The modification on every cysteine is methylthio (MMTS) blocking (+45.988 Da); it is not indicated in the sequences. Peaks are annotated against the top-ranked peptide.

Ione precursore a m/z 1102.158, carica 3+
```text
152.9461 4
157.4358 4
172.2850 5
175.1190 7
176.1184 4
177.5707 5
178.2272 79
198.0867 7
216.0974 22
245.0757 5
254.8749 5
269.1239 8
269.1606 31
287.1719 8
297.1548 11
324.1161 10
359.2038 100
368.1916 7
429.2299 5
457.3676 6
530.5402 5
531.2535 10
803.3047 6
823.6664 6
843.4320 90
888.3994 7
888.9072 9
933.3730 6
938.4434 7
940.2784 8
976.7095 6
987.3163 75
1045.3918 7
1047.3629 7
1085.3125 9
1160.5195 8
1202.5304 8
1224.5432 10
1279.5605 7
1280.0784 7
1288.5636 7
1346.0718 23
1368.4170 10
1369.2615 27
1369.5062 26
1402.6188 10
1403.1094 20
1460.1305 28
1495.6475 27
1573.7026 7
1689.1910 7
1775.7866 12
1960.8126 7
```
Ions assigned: 175.1190 is y1, 359.2038 is y3, 531.2535 is y5, 843.4320 is y8, 1202.5304 is y11, 1573.7026 is y15, 1775.7866 is y17, 888.3994 is y17++, 1288.5636 is y24++, 1346.0718 is y25++, 1402.6188 is y26++, 1460.1305 is y27++, 1495.6475 is y28++, 216.0974 is b3, 1279.5605 is y24-H2O++, 198.0867 is b3-H2O, 297.1548 is b4-H2O, 368.1916 is b5-H2O, 245.0757 is int(DE), 888.9072 is y17++ isotope, 1403.1094 is y26++ isotope
Interpretation: GGTVADLDEQDEEAVTTGGKEDEDPSKGDPSR [very likely]
Molecular formula: C132H210N38O61; Calculated monoisotopic mass: 3303.4499 Da; Explained intensity: 50%; Backbone bonds with an ion: 13 of 31; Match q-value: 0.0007; Protein: SWI/SNF complex subunit SMARCC1 (Smarcc1, P97496); Taxon: Mus musculus; Order not fixed by the main ion series: G1-T3, E9-V15, G18-E21, D22-D24, P25-K27, G28-D29, P30-S31

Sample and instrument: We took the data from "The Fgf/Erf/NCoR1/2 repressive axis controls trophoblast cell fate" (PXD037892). The analysed material came from Mus musculus. Conditions of this sample: strain: TSGFP trophoblast stem cell line; material: trophoblast stem cells; genotype: Tbl1x-3xFlag overexpression; treatment: PD0325901; dose: 3 µM; extract: anti-FLAG co-immunoprecipitation of nuclear extract, on-bead digest; method: Orbitrap Fusion Lumos. Peptides were produced with trypsin as the protease. MS/MS fragmentation: HCD.